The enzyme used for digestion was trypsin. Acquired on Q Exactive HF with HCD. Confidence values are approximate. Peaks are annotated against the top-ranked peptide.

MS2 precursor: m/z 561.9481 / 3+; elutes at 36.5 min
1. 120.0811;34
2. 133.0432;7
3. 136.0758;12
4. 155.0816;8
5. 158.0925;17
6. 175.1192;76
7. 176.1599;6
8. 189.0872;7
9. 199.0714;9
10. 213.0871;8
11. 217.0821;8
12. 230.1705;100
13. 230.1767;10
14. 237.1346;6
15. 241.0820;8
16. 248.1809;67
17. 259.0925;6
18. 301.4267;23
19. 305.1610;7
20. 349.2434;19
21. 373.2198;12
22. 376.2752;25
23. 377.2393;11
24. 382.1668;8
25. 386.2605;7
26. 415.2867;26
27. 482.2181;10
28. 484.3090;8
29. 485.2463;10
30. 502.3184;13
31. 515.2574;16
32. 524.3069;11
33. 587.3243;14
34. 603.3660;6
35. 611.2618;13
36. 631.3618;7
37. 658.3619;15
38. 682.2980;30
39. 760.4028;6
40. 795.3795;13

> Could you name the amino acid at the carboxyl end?
Arginine, written R.

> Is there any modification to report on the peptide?
Yes. The peptide carries the following: a TMT 6/10/11-plex tag on K2 and carbamidomethylation on C10.

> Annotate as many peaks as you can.
Imm-F = 120.08, Imm-C(cam) = 133.04, y1-NH3 = 158.09, y1 = 175.12, cleaved tag = 230.17, y2-NH3 = 305.16, b2 = 415.29, y3 = 482.22, b3-H2O = 484.31, b3 = 502.32, a4 = 603.37, y4 = 611.26, b4 = 631.36, y5 = 682.30, b5 = 760.40, y6 = 795.38

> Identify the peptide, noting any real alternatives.
GK[TMT6plex]SEEELAEC[Carbamidomethyl]FR
Match confidence: firm

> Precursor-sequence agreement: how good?
Using the theoretical m/z of 561.9452, one obtains an error of +5.2 ppm.